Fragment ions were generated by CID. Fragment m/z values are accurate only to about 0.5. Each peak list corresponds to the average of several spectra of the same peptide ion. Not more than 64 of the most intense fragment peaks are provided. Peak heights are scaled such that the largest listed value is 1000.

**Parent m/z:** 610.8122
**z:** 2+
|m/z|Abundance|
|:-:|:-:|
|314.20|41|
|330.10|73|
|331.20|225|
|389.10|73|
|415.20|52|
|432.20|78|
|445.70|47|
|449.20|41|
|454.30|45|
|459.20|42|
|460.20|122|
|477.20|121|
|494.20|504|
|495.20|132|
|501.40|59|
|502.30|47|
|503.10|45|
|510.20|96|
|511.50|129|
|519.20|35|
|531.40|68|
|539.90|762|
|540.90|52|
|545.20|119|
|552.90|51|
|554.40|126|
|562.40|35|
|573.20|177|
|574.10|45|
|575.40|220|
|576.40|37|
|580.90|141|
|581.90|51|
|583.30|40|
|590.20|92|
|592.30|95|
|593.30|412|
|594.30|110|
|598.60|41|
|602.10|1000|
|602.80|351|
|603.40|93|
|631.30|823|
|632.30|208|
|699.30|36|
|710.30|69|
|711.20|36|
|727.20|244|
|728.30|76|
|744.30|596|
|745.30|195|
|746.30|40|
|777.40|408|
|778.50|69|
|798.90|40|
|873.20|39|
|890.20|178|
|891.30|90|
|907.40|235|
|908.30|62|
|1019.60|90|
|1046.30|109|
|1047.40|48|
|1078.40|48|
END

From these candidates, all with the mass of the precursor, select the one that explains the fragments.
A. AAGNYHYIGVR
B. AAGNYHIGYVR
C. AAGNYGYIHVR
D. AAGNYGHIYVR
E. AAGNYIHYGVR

The answer is E. Matching b and y ions: 15 for A, 12 for B, 10 for C, 10 for D and 17 for E.

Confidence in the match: confident
Assignments: {"331.20": "y3", "454.30": "y7++", "459.20": "b5-H2O", "460.20": "b5-NH3", "477.20": "b5 or y4-NH3", "494.20": "y4", "495.20": "y4 iso1", "511.50": "y8++", "539.90": "y9++", "573.20": "b6-NH3", "574.10": "b6-NH3 iso1", "575.40": "y10++", "590.20": "b6", "602.10": "precursor-H2O++", "631.30": "y5", "632.30": "y5 iso1", "699.30": "a7", "710.30": "b7-NH3", "711.20": "b7-NH3 iso1", "727.20": "b7", "728.30": "b7 iso1", "744.30": "y6", "745.30": "y6 iso1", "873.20": "b8-NH3", "890.20": "b8", "891.30": "b8 iso1", "907.40": "y7", "908.30": "y7 iso1", "1046.30": "b10", "1047.40": "b10 iso1", "1078.40": "y9"}